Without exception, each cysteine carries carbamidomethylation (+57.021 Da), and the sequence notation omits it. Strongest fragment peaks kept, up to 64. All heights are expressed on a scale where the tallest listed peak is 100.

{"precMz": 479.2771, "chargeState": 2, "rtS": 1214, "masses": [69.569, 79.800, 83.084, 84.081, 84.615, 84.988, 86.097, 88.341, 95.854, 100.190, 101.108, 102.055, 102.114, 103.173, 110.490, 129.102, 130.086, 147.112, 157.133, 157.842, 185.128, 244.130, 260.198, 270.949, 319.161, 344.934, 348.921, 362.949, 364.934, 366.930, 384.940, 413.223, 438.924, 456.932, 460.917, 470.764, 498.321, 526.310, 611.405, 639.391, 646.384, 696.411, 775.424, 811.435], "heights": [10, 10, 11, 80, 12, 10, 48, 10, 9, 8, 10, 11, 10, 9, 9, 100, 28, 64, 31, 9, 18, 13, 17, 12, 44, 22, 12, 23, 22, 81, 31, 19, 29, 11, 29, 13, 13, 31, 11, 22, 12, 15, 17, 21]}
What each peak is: y1 +K 147.11, y3 +GD 319.16, b3 +RQQ 413.22, b4 +L 526.31, b5 +L 639.39, b6 +G 696.41, b7 +D 811.44, y1-H2O 129.10, y1-NH3 130.09, y2-H2O 244.13, precursor-NH3²⁺ 470.76, imm K-NH3 84.08, imm L/I 86.10, imm K 101.11
Putative peptide: RQQLLGDK - very strong, 99%
Formula: C40H72N14O13
Error: -0.7 ppm
Intensity explained: 50%
Backbone bonds with an ion: 5 of 7
Protein match: Cytidylate kinase (cmk, A0ABM5LY80)
Protein's organism: Bacillus atrophaeus
Precursor neutral mass: 956.540 Da
Stretches of unproven order: R1-Q3

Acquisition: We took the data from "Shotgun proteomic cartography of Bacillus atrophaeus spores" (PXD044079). Organism: Bacillus atrophaeus ATCC 9372. Conditions of this sample: strain: ATCC 9372; material: spores; extract: SDS-PAGE single band, trypsin digest. The proteins underwent trypsin digestion. The instrument used was Q Exactive HF.